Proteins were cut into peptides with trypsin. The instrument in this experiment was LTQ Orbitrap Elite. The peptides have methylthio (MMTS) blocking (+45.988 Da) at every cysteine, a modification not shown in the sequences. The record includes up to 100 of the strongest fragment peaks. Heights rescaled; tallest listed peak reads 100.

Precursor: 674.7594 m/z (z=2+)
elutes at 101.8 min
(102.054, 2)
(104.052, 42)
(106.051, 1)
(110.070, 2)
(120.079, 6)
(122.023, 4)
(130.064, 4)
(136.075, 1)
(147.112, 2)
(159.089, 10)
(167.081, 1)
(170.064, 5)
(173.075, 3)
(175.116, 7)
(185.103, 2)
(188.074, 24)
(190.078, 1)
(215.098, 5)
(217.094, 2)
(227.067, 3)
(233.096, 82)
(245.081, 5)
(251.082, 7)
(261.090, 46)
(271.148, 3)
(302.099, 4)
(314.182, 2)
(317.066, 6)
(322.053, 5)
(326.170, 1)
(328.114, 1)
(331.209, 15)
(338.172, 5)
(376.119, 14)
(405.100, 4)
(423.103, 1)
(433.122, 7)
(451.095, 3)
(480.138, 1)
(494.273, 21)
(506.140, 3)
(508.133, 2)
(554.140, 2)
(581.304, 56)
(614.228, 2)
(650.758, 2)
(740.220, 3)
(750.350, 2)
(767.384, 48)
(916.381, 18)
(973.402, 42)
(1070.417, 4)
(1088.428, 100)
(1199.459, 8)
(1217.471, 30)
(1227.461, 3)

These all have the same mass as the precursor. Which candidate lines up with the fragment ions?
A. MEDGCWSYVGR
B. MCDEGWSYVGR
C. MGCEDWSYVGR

It is A, MEDGCWSYVGR. b and y ion matches: 11 for A, 6 for B and 6 for C.

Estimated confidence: 99%
Peak annotations:
* 175.116 = y1
* 331.209 = y3
* 494.273 = y4
* 581.304 = y5
* 767.384 = y6
* 916.381 = y7
* 973.402 = y8
* 1088.428 = y9
* 1217.471 = y10
* 261.090 = b2
* 376.119 = b3
* 314.182 = y3-NH3
* 750.350 = y6-NH3
* 1070.417 = y9-H2O
* 1199.459 = y10-H2O
* 233.096 = a2
* 302.099 = internal EDG
* 322.053 = internal DGC
* 451.095 = internal EDGC
* 480.138 = internal GCWS
* 508.133 = internal DGCW
* 102.054 = imm E
* 104.052 = imm M
* 136.075 = imm Y
* 159.089 = imm W